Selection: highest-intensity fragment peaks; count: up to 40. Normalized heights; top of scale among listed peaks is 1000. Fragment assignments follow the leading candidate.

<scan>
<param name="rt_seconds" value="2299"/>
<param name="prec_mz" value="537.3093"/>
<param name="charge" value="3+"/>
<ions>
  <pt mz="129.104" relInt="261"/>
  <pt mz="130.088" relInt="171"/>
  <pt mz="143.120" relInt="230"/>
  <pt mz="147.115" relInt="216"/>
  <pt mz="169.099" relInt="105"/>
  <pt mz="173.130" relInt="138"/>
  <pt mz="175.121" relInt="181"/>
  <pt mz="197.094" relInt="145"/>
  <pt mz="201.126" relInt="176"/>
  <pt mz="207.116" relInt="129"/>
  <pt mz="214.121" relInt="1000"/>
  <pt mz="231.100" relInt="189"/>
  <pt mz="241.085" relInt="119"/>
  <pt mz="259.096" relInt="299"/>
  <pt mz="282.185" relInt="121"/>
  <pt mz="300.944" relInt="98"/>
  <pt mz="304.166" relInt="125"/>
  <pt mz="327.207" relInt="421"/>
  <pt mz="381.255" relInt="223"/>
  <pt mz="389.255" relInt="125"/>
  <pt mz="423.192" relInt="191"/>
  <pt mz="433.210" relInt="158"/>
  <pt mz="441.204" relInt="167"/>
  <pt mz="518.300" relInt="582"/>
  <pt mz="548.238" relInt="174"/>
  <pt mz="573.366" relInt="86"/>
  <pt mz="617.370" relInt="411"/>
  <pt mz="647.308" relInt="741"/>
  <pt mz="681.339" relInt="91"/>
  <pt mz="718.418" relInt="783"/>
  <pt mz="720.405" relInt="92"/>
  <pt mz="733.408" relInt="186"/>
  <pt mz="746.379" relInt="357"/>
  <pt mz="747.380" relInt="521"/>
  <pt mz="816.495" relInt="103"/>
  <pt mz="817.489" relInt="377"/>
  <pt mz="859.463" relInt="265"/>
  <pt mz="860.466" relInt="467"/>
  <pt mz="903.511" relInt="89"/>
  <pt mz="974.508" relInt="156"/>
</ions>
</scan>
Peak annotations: y1 147.12, y5 573.37, y7 816.50, y14++ 720.41, y15+++ 518.30, b8 681.34, y1-H2O 129.10, y1-NH3 130.09, a2 143.12
Top hit: GLGHTGGTIDKLEAIK (confidence 0.90)
Theoretical neutral mass: 1608.8835 Da; Precursor error: +14.0 ppm; Share of listed intensity explained: 18%; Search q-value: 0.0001; Measured neutral mass: 1608.906 Da; Order not shown by the fragments: G3-T8, D10-K11, L12-I15
Apparently also in the isolation window: VNLVVDEER/2 at m/z 536.79, with y1 175.12, b2 214.12, y2 304.17, b3 327.21, y3 433.21, y4 548.24, y5 647.31, y6 746.38, y7 859.46

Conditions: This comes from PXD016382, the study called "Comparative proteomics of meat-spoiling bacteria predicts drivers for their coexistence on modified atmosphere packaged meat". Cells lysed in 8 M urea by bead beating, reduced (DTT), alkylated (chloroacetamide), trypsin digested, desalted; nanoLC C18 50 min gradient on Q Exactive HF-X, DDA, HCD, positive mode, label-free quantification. The sample: material: bacterial cells; medium: meat simulation medium; time: exponential growth phase. Proteins were subjected to digestion with trypsin. Note that the data were acquired on Q Exactive HF-X with HCD fragmentation.